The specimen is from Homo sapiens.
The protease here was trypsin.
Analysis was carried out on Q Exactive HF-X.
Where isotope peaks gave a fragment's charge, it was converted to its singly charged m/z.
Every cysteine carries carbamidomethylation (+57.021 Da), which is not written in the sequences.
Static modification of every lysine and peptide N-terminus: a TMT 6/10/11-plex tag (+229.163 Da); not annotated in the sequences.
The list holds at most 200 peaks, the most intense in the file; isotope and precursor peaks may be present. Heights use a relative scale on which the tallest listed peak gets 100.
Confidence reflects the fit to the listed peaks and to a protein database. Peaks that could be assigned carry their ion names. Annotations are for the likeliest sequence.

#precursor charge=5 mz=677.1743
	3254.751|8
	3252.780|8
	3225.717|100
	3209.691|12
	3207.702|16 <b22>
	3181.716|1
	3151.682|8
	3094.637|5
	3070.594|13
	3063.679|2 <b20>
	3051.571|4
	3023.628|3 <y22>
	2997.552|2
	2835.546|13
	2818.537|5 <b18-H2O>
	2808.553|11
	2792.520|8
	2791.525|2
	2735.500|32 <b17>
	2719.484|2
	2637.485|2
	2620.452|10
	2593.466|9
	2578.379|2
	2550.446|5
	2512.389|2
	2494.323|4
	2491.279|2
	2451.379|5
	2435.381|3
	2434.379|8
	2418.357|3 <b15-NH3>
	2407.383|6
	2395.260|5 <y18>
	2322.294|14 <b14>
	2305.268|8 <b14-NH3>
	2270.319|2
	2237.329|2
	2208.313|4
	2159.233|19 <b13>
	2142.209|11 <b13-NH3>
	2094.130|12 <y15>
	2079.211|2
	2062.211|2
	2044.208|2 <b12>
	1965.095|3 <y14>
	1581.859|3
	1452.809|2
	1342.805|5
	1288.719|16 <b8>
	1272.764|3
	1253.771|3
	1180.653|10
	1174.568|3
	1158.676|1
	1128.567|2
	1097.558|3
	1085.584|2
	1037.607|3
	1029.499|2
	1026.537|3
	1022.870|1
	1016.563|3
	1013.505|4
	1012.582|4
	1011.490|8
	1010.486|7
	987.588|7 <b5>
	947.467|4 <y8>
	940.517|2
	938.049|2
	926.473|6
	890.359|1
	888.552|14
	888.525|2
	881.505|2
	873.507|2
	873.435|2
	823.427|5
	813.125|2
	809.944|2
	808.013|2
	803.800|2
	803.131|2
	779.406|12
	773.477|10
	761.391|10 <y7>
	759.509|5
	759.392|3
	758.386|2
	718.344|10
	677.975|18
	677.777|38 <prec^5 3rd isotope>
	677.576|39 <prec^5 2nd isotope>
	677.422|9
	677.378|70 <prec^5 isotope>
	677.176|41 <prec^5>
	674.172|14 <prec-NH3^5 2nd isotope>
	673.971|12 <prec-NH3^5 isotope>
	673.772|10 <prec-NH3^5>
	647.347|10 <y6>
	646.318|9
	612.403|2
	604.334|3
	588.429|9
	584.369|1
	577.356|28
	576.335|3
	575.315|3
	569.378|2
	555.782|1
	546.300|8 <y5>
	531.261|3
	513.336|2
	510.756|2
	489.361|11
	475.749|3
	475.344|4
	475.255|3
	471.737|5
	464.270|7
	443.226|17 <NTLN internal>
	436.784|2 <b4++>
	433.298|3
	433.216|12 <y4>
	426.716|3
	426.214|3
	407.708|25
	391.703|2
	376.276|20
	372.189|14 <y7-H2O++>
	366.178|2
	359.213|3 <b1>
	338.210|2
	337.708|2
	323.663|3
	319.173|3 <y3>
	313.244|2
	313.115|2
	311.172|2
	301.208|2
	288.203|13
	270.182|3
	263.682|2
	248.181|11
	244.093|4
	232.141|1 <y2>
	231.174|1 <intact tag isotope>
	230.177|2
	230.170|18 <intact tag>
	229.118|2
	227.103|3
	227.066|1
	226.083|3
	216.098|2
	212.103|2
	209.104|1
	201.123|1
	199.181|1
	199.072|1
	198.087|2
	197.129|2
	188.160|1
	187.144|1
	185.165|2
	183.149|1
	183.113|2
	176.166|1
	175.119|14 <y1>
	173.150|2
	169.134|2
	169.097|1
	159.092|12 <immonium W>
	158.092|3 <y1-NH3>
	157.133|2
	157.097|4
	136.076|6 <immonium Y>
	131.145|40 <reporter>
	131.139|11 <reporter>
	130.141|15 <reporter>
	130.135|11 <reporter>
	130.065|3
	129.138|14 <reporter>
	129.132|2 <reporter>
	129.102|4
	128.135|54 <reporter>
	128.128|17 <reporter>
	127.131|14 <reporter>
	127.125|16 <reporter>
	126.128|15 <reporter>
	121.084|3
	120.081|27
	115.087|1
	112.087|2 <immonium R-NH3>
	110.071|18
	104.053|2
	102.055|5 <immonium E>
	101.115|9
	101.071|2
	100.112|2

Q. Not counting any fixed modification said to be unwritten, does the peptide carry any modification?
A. Modifications to report: none.

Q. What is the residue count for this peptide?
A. Peptide length = 23 residues.

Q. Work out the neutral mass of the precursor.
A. Using (m/z − 1.00728) × 5, the mass is 3380.835 Da.

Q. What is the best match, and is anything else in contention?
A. EVGKDVSDEKLRDYIWNTLNSGR
Certainty: firm

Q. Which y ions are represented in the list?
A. y1, y2, y3, y4, y5, y6, y7, y8, y14, y15, y18 and y22.

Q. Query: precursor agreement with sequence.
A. Calc. m/z 677.1732, error +1.6 ppm.